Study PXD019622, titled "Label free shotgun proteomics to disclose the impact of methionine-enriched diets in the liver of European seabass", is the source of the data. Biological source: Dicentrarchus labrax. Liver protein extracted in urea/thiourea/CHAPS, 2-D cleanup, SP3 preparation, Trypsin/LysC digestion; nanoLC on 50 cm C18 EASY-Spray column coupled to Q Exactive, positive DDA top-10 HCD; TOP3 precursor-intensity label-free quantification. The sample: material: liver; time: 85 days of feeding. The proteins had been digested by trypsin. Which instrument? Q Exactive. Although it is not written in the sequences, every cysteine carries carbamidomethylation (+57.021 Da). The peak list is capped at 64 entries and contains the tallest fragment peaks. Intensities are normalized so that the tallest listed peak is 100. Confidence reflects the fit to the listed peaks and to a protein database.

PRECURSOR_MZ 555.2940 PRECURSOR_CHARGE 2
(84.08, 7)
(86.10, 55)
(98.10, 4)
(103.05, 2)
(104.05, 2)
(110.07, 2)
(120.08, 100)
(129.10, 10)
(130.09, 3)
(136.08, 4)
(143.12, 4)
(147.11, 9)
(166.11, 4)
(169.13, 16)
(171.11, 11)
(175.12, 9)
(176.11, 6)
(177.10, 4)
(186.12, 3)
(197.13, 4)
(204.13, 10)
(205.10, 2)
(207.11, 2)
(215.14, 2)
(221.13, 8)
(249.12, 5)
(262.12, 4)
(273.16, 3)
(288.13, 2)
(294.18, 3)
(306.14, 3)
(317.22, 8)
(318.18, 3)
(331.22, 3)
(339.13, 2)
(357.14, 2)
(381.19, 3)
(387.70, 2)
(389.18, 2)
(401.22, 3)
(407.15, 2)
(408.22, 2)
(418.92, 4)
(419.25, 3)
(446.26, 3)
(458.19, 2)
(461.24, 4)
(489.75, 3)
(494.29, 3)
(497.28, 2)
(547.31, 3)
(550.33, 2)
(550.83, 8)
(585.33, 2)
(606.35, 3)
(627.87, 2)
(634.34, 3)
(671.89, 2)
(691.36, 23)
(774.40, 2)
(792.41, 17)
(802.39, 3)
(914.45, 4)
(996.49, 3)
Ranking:
  LGFTGSTEIGK [99%]
Mods: none; Calculated monoisotopic mass: 1108.5764 Da; Mass error: -2.7 ppm; Intensity explained: 72%; Cleavages seen: 10 of 10; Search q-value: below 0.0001; Protein: formyltetrahydrofolate dehydrogenase (aldh1l1, A0A8C4HCS5); Protein positions: 685-695; Observed mass: 1108.573 Da
Ions assigned: 147.11 [y1], 204.13 [y2], 317.22 [y3], 446.26 [y4], 547.31 [y5], 634.34 [y6], 691.36 [y7], 792.41 [y8], 996.49 [y10], 171.11 [b2], 318.18 [b3], 129.10 [y1-H2O], 130.09 [y1-NH3], 186.12 [y2-H2O], 774.40 [y8-H2O], 387.70 [y8-H2O 2+], 461.24 [y9-H2O 2+], 489.75 [y10-H2O 2+], 401.22 [b4-H2O], 143.12 [a2], 177.10 [int(GF-CO)], 205.10 [int(GF)], 221.13 [int(FT-CO)], 249.12 [int(FT)], 288.13 [int(GFT-H2O)], 306.14 [int(GFT)], 84.08 [imm(K-NH3)], 86.10 [imm(L/I)], 120.08 [imm(F)]